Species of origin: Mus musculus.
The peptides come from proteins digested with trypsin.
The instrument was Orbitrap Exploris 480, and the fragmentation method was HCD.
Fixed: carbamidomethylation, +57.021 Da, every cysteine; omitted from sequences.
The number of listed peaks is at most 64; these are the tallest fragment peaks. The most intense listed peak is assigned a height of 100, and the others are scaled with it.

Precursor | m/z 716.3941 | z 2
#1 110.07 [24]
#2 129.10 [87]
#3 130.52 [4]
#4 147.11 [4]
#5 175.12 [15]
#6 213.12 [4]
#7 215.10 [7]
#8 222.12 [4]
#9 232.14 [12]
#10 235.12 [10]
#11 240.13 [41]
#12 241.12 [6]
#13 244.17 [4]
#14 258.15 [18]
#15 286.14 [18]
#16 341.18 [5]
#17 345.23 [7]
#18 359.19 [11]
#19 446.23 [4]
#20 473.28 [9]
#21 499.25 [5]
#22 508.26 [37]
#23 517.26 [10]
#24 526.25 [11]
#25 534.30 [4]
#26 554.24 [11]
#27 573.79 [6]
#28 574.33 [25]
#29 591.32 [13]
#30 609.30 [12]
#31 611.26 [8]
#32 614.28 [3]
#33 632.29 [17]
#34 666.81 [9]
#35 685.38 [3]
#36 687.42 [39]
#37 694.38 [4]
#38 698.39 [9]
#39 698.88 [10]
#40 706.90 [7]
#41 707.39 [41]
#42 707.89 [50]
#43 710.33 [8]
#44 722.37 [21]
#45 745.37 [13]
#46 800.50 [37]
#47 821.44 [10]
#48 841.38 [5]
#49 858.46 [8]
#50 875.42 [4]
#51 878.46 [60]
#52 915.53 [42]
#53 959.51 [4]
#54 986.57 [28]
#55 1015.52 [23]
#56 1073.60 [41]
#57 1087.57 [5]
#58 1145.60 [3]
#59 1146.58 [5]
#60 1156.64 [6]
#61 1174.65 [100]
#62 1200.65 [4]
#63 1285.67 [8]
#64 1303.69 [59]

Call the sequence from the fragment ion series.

A precursor at m/z 716.3941 with charge 2+ means a neutral mass of 1430.774 Da.

With water plus a proton (19.018) as the starting point, the y ladder from the C-terminus reads:
y1 175.12: +156.10 = R
y2 232.14: +57.02 = G
y3 345.23: +113.09 = L/I
y4 473.28: +128.05 = Q
y5 574.33: +101.05 = T
y6 687.42: +113.09 = L/I
y7 800.50: +113.08 = L/I
y8 915.53: +115.03 = D
y9 986.57: +71.04 = A
y10 1073.60: +87.03 = S
y11 1174.65: +101.05 = T
y12 1303.69: +129.04 = E
Interval from the last y ion to the full peptide (MH+): 128.09 = K

b series from the N-terminal end, starting value H+ (1.007):
b2 258.15: +257.14 = a gap that could be E + K, or R + T
b3 359.19: +101.04 = T
b4 446.23: +87.04 = S
b5 517.26: +71.03 = A
b6 632.29: +115.03 = D
b7 745.37: +113.08 = L/I
b8 858.46: +113.09 = L/I
b9 959.51: +101.05 = T
b10 1087.57: +128.06 = Q
b11 1200.65: +113.08 = L/I
Remaining mass between the last b ion and MH+ - H2O: 213.12 = a gap that could be G + R, or N + V

KETSADILTQIGR matches; calculated mass 1430.773 Da. Caveat: nothing in these steps tells L from I.

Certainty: 99%
Assignments: 175.12 y1, 232.14 y2, 240.13 b2-H2O, 241.12 b2-NH3, 258.15 b2, 341.18 b3-H2O, 345.23 y3, 359.19 b3, 446.23 b4, 473.28 y4, 499.25 b5-H2O, 517.26 b5, 574.33 y5, 614.28 b6-H2O, 632.29 b6, 687.42 y6, 707.39 p-H2O++, 707.89 p-NH3++, 745.37 b7, 800.50 y7, 858.46 b8, 915.53 y8, 959.51 b9, 986.57 y9, 1073.60 y10, 1087.57 b10, 1156.64 y11-H2O, 1174.65 y11, 1200.65 b11, 1285.67 y12-H2O, 1303.69 y12
Probably co-isolated: VDAMHGVMGPYVR, charge 2, m/z 716.35; its peaks: 215.10 b2, 286.14 b3, 534.30 y4, 554.24 b5, 591.32 y5, 611.26 b6, 710.33 b7, 722.37 y6, 821.44 y7, 841.38 b8, 878.46 y8, 1015.52 y9